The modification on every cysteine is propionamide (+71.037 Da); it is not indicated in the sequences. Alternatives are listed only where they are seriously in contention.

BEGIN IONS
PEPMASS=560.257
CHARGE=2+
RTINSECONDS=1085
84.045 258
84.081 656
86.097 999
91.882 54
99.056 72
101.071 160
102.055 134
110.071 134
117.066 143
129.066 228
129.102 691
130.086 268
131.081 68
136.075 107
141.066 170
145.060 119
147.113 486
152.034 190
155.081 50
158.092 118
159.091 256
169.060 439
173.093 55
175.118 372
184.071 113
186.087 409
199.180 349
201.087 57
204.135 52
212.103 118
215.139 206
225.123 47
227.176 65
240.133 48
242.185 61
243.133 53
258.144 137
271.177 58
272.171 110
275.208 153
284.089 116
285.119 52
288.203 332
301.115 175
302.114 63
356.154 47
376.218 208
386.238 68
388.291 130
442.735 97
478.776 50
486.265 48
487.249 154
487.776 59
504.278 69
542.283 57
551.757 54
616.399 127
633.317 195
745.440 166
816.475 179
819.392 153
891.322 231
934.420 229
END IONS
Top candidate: GQDWEQTQK
Estimated confidence: 99%
Mods: none
Elemental formula: C47H70N14O18
Theoretical neutral mass: 1118.4993 Da
Share of listed intensity explained: 47%
Bonds covered: 6 of 8
Species: Homo sapiens
Order not shown by the fragments: G1-Q2, T7-Q8
Annotated peaks:
- immonium E-H2O, 84.045
- immonium K-NH3, 84.081
- immonium Q, 101.071
- immonium E, 102.055
- y1-H2O, 129.102
- y1-NH3, 130.086
- y1, 147.113
- a2, 158.092
- immonium W, 159.091
- b2-NH3, 169.060
- b2, 186.087
- y2-NH3, 258.144
- b3-NH3, 284.089
- b3, 301.115
- y3, 376.218
- y4-H2O, 486.265
- y4-NH3, 487.249
- y4, 504.278
- y5, 633.317
- y6, 819.392
- y7, 934.420
Apparently also in the isolation window: GSGTAEVELKK/2 at m/z 559.80, with b2 145.060, y2 275.208, y3 388.291, y5 616.399, y6 745.440, y7 816.475

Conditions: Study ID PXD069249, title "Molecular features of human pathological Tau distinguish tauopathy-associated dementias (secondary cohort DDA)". The sample under study is from Homo sapiens. The proteins had been digested by trypsin. Note that the data were acquired on Q Exactive HF with HCD fragmentation.